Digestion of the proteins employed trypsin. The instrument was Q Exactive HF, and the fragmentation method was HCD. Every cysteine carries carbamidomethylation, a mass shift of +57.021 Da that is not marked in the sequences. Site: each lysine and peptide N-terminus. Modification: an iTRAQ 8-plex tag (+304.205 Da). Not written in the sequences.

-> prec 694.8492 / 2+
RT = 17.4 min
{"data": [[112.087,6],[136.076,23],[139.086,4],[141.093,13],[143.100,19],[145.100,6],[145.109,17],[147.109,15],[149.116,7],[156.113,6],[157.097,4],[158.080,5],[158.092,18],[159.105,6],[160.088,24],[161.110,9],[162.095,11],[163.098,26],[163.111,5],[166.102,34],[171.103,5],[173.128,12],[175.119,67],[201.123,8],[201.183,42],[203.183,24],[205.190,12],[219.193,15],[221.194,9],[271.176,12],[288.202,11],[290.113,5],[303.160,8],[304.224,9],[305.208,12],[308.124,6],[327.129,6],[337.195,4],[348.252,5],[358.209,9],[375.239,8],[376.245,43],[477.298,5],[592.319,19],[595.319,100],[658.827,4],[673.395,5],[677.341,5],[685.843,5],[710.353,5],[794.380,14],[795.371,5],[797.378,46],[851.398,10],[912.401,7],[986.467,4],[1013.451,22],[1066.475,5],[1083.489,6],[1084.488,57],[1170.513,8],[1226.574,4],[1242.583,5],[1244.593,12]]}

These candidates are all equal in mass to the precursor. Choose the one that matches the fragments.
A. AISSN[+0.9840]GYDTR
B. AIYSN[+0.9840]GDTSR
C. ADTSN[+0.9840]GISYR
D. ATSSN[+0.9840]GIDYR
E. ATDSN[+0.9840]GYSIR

Candidate E, ATDSN[+0.9840]GYSIR. Matching b and y ions: 3 for A, 3 for B, 9 for C, 5 for D and 13 for E.

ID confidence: high
Annotation: 595.319 [y5], 175.119 [y1], 797.378 [y7], 376.245 [b1], 136.076 [imm(Y)], 1013.451 [y9], 592.319 [b3], 158.092 [y1-NH3], 794.380 [b5], 173.128 [internal SI-CO], 271.176 [y2-NH3], 288.202 [y2], 851.398 [b6], 358.209 [y3-NH3], 375.239 [y3], 201.123 [internal SI], 912.401 [y8], 308.124 [internal GYS], 112.087 [imm(R-NH3)], 1083.489 [b8-H2O], 685.843 [precursor-H2O++], 348.252 [a1], 710.353 [y6], 477.298 [b2], 290.113 [internal GYS-H2O]